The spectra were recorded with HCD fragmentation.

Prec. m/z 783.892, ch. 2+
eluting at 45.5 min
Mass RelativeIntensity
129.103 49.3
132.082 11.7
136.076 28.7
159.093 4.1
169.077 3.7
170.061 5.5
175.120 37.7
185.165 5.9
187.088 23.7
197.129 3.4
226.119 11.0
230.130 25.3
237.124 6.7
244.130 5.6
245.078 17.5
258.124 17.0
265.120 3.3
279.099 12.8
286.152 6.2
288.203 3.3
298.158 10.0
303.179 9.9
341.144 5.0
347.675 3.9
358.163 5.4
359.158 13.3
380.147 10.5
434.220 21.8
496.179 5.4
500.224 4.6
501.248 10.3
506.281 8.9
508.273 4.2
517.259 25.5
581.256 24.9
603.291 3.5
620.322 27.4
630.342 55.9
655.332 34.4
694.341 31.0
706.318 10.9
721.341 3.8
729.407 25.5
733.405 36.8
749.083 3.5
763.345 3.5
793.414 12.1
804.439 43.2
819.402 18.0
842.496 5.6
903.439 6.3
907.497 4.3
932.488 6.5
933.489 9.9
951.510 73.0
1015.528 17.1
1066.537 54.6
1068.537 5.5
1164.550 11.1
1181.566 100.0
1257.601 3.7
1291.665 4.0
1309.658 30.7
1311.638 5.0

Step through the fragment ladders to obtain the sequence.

The neutral mass of the precursor (m/z 783.892, 2+) is 1565.769 Da.

y-ion series, C-terminus onward, starting at 19.018 (water plus a proton):
y1 175.120: +156.102 = R
y2 288.203: +113.083 = L/I
y4 506.281: +218.078 = possibly A + M(+15.99), or M + S
y5 620.322: +114.041 = N
y6 733.405: +113.083 = L/I
y7 804.439: +71.034 = A
y8 951.510: +147.071 = F
y9 1066.537: +115.027 = D
y10 1181.566: +115.029 = D
y11 1309.658: +128.092 = K
From: last y ion; to: whole peptide (MH+); difference: 257.12 = possibly A + W, or E + K, or E + Q

From a start of one proton (1.007), the b ions read from the N-terminal end:
b2 258.124: +257.117 = possibly A + W, or E + Q
b4 501.248: +243.124 = possibly D + K, or R + S
b6 763.345: +262.097 = possibly D + F, or M + M

Sequence with mass gaps: {257.117}KDDFALN{218.078}LR. I and L are not distinguished.

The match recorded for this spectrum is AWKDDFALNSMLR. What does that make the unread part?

- AW: calculated 257.116, observed 257.117
- SM: calculated 218.073, observed 218.078
The whole peptide comes to 1565.766 Da, against 1565.769 measured.

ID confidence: confident
Explained peaks: {"y10": 1181.566, "y8": 951.510, "y9": 1066.537, "y7": 804.439, "y1": 175.120, "y6": 733.405, "y11^2+": 655.332, "y11": 1309.658, "y5": 620.322, "a2": 230.130, "b2": 258.124, "int. KDD": 359.158, "y10-NH3": 1164.550, "b4": 501.248, "y8-H2O": 933.489, "y4": 506.281, "int. KD": 244.130, "imm W": 159.093, "y11-H2O": 1291.665, "b6": 763.345, "y5-NH3": 603.291, "y2": 288.203}